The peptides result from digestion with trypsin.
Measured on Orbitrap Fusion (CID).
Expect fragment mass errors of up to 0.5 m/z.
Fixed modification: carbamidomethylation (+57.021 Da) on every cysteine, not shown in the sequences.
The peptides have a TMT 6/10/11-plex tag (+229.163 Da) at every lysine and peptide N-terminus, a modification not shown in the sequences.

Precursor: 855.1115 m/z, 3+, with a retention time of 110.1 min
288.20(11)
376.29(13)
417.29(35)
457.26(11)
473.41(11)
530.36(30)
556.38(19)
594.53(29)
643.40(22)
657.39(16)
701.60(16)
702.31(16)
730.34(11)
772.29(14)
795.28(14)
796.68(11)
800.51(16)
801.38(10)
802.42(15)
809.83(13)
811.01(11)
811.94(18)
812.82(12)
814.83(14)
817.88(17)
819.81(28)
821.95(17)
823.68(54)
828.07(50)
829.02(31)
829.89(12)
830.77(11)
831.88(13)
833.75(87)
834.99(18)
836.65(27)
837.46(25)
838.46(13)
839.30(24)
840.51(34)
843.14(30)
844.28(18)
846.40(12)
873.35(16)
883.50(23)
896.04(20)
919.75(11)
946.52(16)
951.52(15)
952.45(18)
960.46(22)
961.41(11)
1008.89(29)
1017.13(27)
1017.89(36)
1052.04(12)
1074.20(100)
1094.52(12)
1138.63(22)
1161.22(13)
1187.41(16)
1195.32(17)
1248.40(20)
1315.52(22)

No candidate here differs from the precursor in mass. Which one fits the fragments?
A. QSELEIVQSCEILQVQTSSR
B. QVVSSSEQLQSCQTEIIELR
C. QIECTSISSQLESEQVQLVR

Candidate B.

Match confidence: 0.99
Peak identities:
ion	m/z
y2	288.20
y3	417.29
b2	457.26
y4	530.36
b3	556.38
y5 or b4	643.40
b5	730.34
y13-H2O²⁺ or b6-NH3	800.51
b13²⁺	846.40
y7	873.35
b7	946.52
b16²⁺	1017.89
b17²⁺	1074.20
b18²⁺	1138.63
b19²⁺	1195.32